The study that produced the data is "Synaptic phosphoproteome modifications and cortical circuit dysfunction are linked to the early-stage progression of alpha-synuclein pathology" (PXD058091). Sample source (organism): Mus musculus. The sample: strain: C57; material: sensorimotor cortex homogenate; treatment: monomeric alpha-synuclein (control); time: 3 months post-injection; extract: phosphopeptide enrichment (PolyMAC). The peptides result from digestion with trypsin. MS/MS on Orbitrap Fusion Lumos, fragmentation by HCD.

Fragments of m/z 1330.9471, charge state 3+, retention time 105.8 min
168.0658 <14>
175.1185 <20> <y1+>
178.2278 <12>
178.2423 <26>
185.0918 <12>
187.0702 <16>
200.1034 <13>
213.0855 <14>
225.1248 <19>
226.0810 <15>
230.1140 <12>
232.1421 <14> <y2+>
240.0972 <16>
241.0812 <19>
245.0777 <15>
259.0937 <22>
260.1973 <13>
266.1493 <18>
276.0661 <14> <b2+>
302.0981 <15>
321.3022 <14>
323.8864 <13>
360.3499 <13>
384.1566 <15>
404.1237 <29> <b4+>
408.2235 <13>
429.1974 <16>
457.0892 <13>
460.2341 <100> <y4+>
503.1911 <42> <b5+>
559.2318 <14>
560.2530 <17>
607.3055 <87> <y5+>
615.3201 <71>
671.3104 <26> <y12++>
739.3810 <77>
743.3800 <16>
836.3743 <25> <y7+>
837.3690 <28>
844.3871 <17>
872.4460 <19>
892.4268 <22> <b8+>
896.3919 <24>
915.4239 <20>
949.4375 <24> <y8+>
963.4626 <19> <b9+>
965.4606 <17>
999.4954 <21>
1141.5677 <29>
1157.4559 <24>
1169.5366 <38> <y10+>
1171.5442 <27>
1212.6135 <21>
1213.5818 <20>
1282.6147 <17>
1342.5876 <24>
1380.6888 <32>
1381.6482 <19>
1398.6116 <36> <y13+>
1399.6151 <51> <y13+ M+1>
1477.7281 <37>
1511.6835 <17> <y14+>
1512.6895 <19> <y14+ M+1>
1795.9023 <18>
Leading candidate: DC(cam)AGVILYAAEC(cam)ATQVALDGIQC(cam)LGGN(deam)GYINDFPMGR (confidence 0.85)
Modified residues: carbamidomethylation on C2, carbamidomethylation on C12, carbamidomethylation on C23 and deamidation on N27
Formula: C170H264N46O57S4
Explained intensity: 37%
Cleavages seen: 15 of 36
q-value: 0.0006
Source protein: Isovaleryl-CoA dehydrogenase, mitochondrial (Ivd, Q9JHI5)
Position in protein: 357-393
Taxon: Mus musculus
Stretches of unproven order: D1-C2, A3-G4, I6-Y8, A10-C23, G26-N27, G28-Y29, N31-D32, P34-M35